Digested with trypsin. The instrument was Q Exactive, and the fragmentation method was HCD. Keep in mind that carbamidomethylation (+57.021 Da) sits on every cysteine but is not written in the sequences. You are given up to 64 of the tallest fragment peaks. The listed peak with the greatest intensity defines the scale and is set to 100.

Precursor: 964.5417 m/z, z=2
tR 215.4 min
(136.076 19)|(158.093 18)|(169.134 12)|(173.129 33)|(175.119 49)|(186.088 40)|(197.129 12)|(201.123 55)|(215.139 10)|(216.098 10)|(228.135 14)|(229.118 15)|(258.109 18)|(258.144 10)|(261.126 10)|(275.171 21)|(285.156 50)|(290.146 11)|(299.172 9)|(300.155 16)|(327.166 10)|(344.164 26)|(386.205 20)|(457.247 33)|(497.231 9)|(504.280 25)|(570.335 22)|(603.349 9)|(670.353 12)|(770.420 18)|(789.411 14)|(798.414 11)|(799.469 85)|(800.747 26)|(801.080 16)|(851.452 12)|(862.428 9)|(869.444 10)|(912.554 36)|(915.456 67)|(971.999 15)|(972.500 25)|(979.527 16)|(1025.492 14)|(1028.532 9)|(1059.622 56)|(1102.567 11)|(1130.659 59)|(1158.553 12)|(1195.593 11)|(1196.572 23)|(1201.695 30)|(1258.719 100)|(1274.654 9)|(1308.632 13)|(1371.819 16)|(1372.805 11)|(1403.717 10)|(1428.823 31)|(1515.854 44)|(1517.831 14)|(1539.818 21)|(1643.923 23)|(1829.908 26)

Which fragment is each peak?
175.12 [y1 +R] | 504.28 [y4 +SIE] | 603.35 [y5 +V] | 799.47 [y7 +PV] | 912.55 [y8 +L] | 1059.62 [y9 +F] | 1130.66 [y10 +A] | 1201.70 [y11 +A] | 1258.72 [y12 +G] | 1428.82 [y14 +GL] | 1515.85 [y15 +S] | 1643.92 [y16 +Q] | 186.09 [b2 +NA] | 285.16 [b3 +V] | 670.35 [b7] | 798.41 [b9 +GA] | 869.44 [b10 +A] | 158.09 [a2] | 770.42 [a9] | 169.13 [int PV-CO] | 173.13 [int SI-CO] | 197.13 [int PV] | 201.12 [int SI] | 216.10 [int QS] | 228.14 [int VQ] | 258.14 [int SGL] | 299.17 [int AVQ] | 386.21 [int AVQS]

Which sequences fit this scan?
NAVQSGLGAAFLPVVSIER (fairly confident)